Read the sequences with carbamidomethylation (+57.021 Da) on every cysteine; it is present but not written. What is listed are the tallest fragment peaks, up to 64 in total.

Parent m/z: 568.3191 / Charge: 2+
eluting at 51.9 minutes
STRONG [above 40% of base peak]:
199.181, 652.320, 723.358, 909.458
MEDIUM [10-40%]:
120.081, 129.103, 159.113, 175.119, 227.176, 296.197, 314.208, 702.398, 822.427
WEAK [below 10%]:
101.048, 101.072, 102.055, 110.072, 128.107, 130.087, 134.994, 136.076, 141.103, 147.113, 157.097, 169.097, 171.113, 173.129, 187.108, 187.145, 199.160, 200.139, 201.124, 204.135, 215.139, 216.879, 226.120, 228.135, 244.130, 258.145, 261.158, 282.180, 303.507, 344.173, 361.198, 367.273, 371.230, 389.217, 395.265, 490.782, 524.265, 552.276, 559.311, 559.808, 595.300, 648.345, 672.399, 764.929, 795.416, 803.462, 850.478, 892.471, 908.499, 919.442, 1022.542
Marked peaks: 136.076 = imm. Y, 159.113 = int(SV-CO), 169.097 = int(SV-H2O), 171.113 = int(VA), 173.129 = int(LS-CO), 175.119 = y1+, 187.108 = int(SV), 199.181 = a2+, 201.124 = int(LS), 227.176 = b2+, 228.135 = int(VAG), 258.145 = int(SVA), 296.197 = b3-H2O+, 314.208 = b3+, 344.173 = y2-NH3+, 361.198 = y2+, 371.230 = int(LSVA), 395.265 = b4-H2O+, 524.265 = y3+, 559.311 = precursor-H2O++, 559.808 = precursor-NH3++, 595.300 = y4+, 652.320 = y5+, 723.358 = y6+, 822.427 = y7+, 909.458 = y8+, 1022.542 = y9+
Assignment: LLSVAGAYWR
Confidence in the match: 99%
Other contenders: none found
Modifications: none; Chemical formula: C54H82N14O13; Explained intensity: 72%; Backbone bonds with an ion: 9 of 9; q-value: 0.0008; Neutral mass: 1134.624 Da

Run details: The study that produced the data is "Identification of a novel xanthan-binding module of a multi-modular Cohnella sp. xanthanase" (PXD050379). Material from Cohnella sp. was analysed. Experimental condition: strain: 56 VKM B-36720; genome: JAZDQE000000000; material: culture supernatant (secretome); extract: in-gel tryptic digest. Protein cleavage by trypsin. Acquired on Q Exactive HF with HCD.